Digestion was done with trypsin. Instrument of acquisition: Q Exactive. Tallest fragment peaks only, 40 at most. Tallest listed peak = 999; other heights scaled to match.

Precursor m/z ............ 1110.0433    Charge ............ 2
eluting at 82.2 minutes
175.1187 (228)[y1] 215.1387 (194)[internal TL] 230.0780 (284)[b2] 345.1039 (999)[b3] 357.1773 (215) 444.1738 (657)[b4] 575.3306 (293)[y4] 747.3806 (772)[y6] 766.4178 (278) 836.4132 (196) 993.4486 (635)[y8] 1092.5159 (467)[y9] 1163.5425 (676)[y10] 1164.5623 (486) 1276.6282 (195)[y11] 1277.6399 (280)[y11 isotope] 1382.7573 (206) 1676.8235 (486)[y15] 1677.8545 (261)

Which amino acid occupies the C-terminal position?
R = arginine.

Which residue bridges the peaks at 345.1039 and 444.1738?
The two peaks differ by 99.0699; this matches valine (V), residue mass 99.0684.

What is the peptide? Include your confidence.
NDDVVASELLAVMDGDWTLR
Reliability: 0.99

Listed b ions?
b2, b3 and b4.

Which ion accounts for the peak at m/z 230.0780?
The ion b2 gives the peak at m/z 230.0780; it corresponds to the first 2 residues (ND), charge 1+.

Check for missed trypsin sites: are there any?
None.

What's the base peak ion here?
The ion b3 gives the peak at m/z 345.1039; it corresponds to the first 3 residues (NDD), charge 1+.